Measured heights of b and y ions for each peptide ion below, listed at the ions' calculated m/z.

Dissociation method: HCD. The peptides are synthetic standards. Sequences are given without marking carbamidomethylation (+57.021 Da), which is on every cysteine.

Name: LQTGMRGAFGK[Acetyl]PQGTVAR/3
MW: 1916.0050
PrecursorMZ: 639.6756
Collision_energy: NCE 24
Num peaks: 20
175.119 1 y1
242.150 19 b2
343.198 2 b3
364.706 59 y7++
446.272 2 y4
449.759 1 y8++
478.270 2 y9++
503.294 9 y5
595.311 19 b11++
631.352 7 y6
707.867 2 b13++
728.405 81 y7
759.404 2 y14++
787.915 18 y15++
815.419 4 b8
838.438 100 y16++
902.468 6 y17++
962.488 5 b9
1019.509 5 b10
1189.615 26 b11

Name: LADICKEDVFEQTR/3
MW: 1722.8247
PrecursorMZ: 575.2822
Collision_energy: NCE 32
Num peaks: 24
175.119 11 y1
185.128 53 b2
276.167 11 y2
300.155 40 b3
340.672 8 y5++
404.225 37 y3
413.239 3 b4
473.221 7 b8++
533.268 61 y4
573.270 3 b5
576.288 21 y9++
656.304 78 y10++
680.336 97 y5
712.846 33 y11++
770.359 100 y12++
779.405 30 y6
805.878 79 y13++
830.408 2 b7
894.432 39 y7
945.435 23 b8
1023.474 59 y8
1044.503 10 b9
1151.569 24 y9
1311.600 9 y10

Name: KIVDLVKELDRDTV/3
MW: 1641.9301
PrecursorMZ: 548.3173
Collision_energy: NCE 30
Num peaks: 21
118.086 23 y1
219.134 4 y2
242.186 11 b2
341.255 4 b3
456.282 11 b4
463.289 9 b8++
488.259 38 y8++
490.262 21 y4
537.793 6 y9++
569.366 13 b5
594.335 23 y10++
605.289 19 y5
651.849 25 y11++
668.434 17 b6
701.383 100 y12++
718.373 40 y6
757.925 85 y13++
763.433 15 b13++
796.529 4 b7
847.416 62 y7
975.511 28 y8

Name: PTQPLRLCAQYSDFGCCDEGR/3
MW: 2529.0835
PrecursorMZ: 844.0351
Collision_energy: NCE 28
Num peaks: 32
175.119 6 y1
181.095 12 y3++
199.108 17 b2
232.140 10 y2
327.166 12 b3
361.183 23 y3
398.639 3 y6++
476.210 4 y4
500.684 8 y8++
519.282 4 b9++
583.311 12 b10++
636.241 13 y5
664.843 8 b11++
693.404 5 b6
708.359 3 b12++
765.872 12 b13++
796.271 14 y6
853.293 43 y7
966.519 3 b8
997.401 4 y16++
1000.361 35 y8
1037.556 10 b9
1102.469 100 y18++
1115.388 20 y9
1165.615 15 b10
1166.499 28 y19++
1202.420 30 y10
1217.023 26 y20++
1328.678 5 b11
1365.483 17 y11
1493.542 4 y12
1530.737 6 b13

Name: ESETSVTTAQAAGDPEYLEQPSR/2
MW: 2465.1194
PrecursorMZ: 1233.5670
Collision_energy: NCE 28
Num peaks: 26
175.119 2 y1
359.204 33 y3
447.172 2 b4
487.262 14 y4
534.204 1 b5
616.305 9 y5
633.273 3 b6
729.389 12 y6
734.320 2 b7
835.368 2 b8
892.452 7 y7
906.405 2 b9
1021.495 2 y8
1034.464 2 b10
1105.501 7 b11
1118.548 100 y9
1176.538 4 b12
1233.559 74 b13
1290.596 43 y11
1348.586 5 b14
1361.633 38 y12
1432.670 35 y13
1560.729 23 y14
1631.766 15 y15
1732.814 12 y16
1833.861 20 y17

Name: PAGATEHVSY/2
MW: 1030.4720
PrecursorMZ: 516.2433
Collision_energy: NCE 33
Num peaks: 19
169.097 31 b2
182.081 19 y1
226.119 13 b3
269.113 22 y2
297.156 8 b4
332.656 100 b7++
382.190 15 b8++
398.203 4 b5
425.706 17 b9++
505.241 15 y4
527.246 28 b6
634.283 3 y5
664.305 48 b7
735.331 10 y6
763.373 6 b8
806.368 3 y7
850.405 2 b9
863.389 24 y8
934.427 28 y9

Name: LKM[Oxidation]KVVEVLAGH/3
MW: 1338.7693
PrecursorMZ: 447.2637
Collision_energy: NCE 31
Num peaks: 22
156.077 100 y1
199.113 5 y4++
213.098 68 y2
242.186 14 b2
248.648 5 y5++
284.135 71 y3
308.696 22 b5++
358.230 29 b6++
362.703 6 y7++
389.222 8 b3
397.219 79 y4
422.752 14 b7++
472.286 23 b8++
496.288 62 y5
517.317 6 b4
549.802 35 y10++
613.850 16 y11++
616.385 16 b5
625.330 48 y6
724.399 25 y7
823.467 17 y8
844.496 16 b7

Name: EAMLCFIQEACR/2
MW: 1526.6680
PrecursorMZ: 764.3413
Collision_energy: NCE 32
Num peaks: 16
175.119 10 y1
201.087 47 b2
332.127 32 b3
335.150 9 y2
406.187 17 y3
445.212 3 b4
535.229 21 y4
542.239 3 y8++
605.242 1 b5
663.288 47 y5
664.301 4 y10++
776.372 45 y6
923.440 70 y7
1083.471 100 y8
1196.555 38 y9
1327.596 8 y10

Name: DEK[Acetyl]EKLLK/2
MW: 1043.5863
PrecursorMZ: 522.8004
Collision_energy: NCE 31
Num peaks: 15
147.113 100 y1
245.077 27 b2
260.197 41 y2
373.281 17 y3
393.206 3 b6++
400.766 74 y6++
415.182 45 b3
465.287 40 y7++
501.376 27 y4
544.225 21 b4
630.419 51 y5
672.320 9 b5
785.404 61 b6
800.524 73 y6
898.488 43 b7

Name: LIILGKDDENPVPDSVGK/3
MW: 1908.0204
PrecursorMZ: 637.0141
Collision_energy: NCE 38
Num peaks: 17
147.113 6 y1
204.134 23 y2
227.175 50 b2
301.661 3 y6++
303.203 9 y3
340.259 12 b3
390.235 22 y4
453.344 1 b4
505.262 7 y5
602.314 100 y6
701.383 5 y7
728.849 2 y14++
798.436 15 y8
912.479 2 y9
997.556 4 b9
1111.599 7 b10
1271.575 2 y12

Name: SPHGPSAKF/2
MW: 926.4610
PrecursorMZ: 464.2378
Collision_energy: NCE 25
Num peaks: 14
166.086 6 y1
185.092 3 b2
294.181 3 y2
322.151 5 b3
372.195 100 y7++
379.172 2 b4
381.698 9 b8++
420.722 4 y8++
549.303 3 y5
563.257 1 b6
606.325 10 y6
634.294 10 b7
743.383 6 y7
762.389 2 b8